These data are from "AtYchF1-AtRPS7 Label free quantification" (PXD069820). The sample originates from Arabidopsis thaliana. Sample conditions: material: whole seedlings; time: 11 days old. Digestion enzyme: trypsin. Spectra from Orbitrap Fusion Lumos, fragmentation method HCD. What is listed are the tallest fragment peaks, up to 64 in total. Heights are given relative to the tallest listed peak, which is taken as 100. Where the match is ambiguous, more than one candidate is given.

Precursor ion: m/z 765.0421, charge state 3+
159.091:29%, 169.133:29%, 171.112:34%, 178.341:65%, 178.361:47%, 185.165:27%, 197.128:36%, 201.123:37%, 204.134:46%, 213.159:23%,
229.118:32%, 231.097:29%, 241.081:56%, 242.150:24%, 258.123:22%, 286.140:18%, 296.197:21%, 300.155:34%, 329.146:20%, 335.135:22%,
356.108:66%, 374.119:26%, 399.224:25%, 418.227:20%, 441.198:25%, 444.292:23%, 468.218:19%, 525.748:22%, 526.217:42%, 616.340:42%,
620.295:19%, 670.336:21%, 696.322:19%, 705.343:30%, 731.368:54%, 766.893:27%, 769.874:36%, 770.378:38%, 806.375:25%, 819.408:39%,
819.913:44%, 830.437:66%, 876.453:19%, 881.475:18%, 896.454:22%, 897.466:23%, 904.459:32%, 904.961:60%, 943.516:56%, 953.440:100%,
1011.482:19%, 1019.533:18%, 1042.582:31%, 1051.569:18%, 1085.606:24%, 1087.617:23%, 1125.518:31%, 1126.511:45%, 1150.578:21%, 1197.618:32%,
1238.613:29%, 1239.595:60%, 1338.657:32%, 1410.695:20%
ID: EEDLGLVEAVLDDAKEEYAGK
Est. probability: 90%
Alternative assignments: none close
Molecular formula: C99H157N23O39 | Calculated mass: 2292.1009 Da | Matched intensity: 17% | Bonds covered: 5 of 20 | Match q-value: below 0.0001 | Precursor neutral mass: 2292.104 Da
Peak assignments:
m/z 204.134: y2
m/z 231.097: a2
m/z 241.081: b2-H2O
m/z 356.108: b3-H2O
m/z 374.119: b3
m/z 526.217: b5-H2O
m/z 696.322: y6
m/z 1125.518: y10
m/z 1150.578: b11-H2O
m/z 1238.613: y11